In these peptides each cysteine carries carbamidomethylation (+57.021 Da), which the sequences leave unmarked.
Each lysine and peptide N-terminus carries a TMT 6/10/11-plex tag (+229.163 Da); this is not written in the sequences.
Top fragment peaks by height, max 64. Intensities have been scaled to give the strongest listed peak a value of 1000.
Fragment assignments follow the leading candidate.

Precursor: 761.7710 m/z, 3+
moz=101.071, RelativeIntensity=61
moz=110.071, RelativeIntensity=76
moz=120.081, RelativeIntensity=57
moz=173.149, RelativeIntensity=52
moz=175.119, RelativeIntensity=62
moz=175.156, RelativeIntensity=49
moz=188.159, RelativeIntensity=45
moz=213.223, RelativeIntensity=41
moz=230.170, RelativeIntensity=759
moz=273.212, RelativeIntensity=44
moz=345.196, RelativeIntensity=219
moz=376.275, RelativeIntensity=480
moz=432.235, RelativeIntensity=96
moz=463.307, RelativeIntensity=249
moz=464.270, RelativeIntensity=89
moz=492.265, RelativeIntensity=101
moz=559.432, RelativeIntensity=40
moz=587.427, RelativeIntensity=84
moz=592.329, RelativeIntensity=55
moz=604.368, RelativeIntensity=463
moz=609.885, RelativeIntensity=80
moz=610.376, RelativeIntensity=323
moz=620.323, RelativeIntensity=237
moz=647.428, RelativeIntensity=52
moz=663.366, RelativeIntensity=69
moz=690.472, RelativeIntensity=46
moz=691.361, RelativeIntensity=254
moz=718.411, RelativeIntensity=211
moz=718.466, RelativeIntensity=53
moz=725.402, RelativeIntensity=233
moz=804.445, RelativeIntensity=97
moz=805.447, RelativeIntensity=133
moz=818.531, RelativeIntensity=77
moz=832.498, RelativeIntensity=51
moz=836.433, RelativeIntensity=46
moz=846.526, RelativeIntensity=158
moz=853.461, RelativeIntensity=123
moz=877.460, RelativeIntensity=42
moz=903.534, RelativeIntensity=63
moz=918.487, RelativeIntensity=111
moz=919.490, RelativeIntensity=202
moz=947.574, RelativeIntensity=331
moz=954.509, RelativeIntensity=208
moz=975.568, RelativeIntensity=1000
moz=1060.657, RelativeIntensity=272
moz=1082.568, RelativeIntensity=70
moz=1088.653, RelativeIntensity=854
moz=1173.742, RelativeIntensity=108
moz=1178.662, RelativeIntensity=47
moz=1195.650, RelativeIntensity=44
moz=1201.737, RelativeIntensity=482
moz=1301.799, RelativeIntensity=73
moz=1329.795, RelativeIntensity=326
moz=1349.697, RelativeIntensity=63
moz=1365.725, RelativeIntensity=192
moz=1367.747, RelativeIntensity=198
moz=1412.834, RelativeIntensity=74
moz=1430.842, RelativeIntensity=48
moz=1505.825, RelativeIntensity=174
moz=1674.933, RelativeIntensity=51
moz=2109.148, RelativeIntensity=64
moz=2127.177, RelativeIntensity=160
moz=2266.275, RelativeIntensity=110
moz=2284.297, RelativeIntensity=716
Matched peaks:
* 376.275 = y1 +K
* 463.307 = y2 +S
* 610.376 = y3 +F
* 725.402 = y4 +D
* 853.461 = y5 +Q
* 954.509 = y6 +T
* 1082.568 = y7 +Q
* 1195.650 = y8 +L
* 587.427 = b1 +K
* 718.466 = b2 +M
* 846.526 = b3 +Q
* 975.568 = b4 +E
* 1088.653 = b5 +L
* 1201.737 = b6 +L
* 1329.795 = b7 +Q
* 1430.842 = b8 +T
* 836.433 = y5-NH3
* 1412.834 = b8-H2O
* 559.432 = a1
* 690.472 = a2
* 818.531 = a3
* 947.574 = a4
* 1060.657 = a5
* 1173.742 = a6
* 1301.799 = a7
* 101.071 = immonium Q
* 120.081 = immonium F
* 230.170 = whole tag
Top hit: KMQELLQTQDFSK (confident, 99%)
Share of listed intensity explained: 58%
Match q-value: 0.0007
Species: Homo sapiens
Residues the ladder does not order: none

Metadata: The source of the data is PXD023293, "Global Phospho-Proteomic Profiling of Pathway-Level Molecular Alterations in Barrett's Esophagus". Organism: Homo sapiens. Conditions of this sample: material: esophageal biopsy; multiplexed: Barrett's esophagus, paired adjacent normal and non-Barrett's control biopsies. Proteolysis: trypsin. Mass spectrometer used: Q Exactive HF-X. These are deconvoluted peaks, so an ion of higher charge, the precursor included, can appear at its 1+ m/z.